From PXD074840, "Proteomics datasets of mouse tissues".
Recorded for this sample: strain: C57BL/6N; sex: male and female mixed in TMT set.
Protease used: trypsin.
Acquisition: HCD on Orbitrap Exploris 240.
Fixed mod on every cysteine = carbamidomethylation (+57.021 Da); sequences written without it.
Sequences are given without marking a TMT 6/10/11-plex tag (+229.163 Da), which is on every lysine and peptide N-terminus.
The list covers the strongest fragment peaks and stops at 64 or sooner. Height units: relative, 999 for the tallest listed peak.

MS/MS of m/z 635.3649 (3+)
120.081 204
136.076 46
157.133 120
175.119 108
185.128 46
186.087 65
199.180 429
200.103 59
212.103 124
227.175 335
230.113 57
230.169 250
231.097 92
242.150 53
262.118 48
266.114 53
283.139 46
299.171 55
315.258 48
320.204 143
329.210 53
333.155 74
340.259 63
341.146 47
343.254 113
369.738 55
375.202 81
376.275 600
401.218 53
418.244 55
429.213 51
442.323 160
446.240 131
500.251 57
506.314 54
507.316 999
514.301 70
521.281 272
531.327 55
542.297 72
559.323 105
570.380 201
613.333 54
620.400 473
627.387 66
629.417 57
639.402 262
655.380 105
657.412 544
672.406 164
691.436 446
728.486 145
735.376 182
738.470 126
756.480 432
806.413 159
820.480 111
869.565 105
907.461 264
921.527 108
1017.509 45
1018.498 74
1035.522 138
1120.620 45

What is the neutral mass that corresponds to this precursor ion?
Neutral mass: 1903.073 Da; formula: (m/z − 1.00728) × 3.

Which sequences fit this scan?
IVQSVIQTAVDQFAR
Certainty: 0.99

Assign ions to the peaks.
mz,ion
120.08,imm. F
175.12,y1
230.17,whole tag
315.26,a1
343.25,b1
442.32,b2
521.28,y4
570.38,b3
629.42,a4
639.40,b4-H2O
657.41,b4
728.49,a5
735.38,y6
738.47,b5-H2O
756.48,b5
806.41,y7
869.57,b6
907.46,y8
1017.51,y9-H2O
1018.50,y9-NH3
1035.52,y9

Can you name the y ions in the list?
y1, y4, y6, y7, y8 and y9.